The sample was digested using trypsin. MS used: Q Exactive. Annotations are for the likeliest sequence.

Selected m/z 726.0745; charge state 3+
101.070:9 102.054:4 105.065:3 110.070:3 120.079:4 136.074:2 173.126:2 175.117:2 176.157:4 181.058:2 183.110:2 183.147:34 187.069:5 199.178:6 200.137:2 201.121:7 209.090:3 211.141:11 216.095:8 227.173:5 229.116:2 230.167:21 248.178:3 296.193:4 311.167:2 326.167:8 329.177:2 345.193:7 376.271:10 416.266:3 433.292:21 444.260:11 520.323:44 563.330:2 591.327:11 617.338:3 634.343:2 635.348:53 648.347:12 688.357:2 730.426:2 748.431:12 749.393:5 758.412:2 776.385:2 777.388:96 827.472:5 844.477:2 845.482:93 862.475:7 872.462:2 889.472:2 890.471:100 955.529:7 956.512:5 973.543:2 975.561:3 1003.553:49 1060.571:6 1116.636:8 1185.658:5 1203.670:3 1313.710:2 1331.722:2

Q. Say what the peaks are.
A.
y1 +K(+229.16)	376.271
y2 +G	433.292
y3 +S	520.323
y4 +D	635.348
y5 +I	748.431
y6 +P	845.482
y7 +Q	973.543
y8 +S	1060.571
b1 +(+229.16)-D	345.193
b2 +V	444.260
b3 +F	591.327
b4 +G	648.347
b5 +E	777.388
b6 +L	890.471
b7 +L	1003.553
b8 +L	1116.636
b9 +S	1203.670
b10 +Q	1331.722
y4-H2O	617.338
y5-H2O	730.426
y6-H2O	827.472
y7-H2O	955.529
y7-NH3	956.512
b6-H2O	872.462
b9-H2O	1185.658
b10-H2O	1313.710
a2	416.266
a3	563.330
a5	749.393
a6	862.475
a7	975.561
internal LS-CO	173.126
internal LS-H2O	183.110
internal PI-CO	183.147
internal GE	187.069
internal LL-CO	199.178
internal LS	201.121
internal PI	211.141
internal SQ	216.095
internal LL	227.173
internal ID	229.116
internal LSQ-H2O	311.167
internal PID	326.167
internal LSQ	329.177
Imm-Q	101.070
Imm-E	102.054
Imm-F	120.079
intact tag	230.167

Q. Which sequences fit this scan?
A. (+229.16)-DVFGELLLSQPIDSGK(+229.16), 99%

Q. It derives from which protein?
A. Phosphoinositide phospholipase C (NEMVEDRAFT_v1g103663, A7S421), residues 168 to 183.

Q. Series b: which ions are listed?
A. b1, b2, b3, b4, b5, b6, b7, b8, b9 and b10.

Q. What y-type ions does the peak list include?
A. y1, y2, y3, y4, y5, y6, y7 and y8.